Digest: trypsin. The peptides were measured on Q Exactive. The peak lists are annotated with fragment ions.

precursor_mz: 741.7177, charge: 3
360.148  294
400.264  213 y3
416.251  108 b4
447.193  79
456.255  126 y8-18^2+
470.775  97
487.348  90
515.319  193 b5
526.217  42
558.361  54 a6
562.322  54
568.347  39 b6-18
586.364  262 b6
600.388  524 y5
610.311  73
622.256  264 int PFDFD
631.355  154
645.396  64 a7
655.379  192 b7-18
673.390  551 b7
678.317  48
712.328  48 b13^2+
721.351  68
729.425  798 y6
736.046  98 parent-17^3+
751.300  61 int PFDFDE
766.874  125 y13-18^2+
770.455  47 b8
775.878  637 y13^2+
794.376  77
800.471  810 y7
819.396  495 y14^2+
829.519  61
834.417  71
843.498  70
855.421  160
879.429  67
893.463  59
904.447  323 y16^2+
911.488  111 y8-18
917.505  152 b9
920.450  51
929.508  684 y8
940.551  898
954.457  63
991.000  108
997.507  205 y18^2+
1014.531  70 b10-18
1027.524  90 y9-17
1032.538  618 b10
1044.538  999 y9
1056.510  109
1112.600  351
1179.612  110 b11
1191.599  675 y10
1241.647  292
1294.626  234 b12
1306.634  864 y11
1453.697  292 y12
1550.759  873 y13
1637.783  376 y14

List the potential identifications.
KTSVVASPFDFDEAESLRPK (confident)

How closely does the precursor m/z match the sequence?
Compared with the calculated m/z (741.7146), the error amounts to +4.2 ppm.

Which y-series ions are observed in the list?
y3, y5, y6, y7, y8, y9, y10, y11, y12, y13, y14, y16 and y18.

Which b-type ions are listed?
b4, b5, b6, b7, b8, b9, b10, b11, b12 and b13.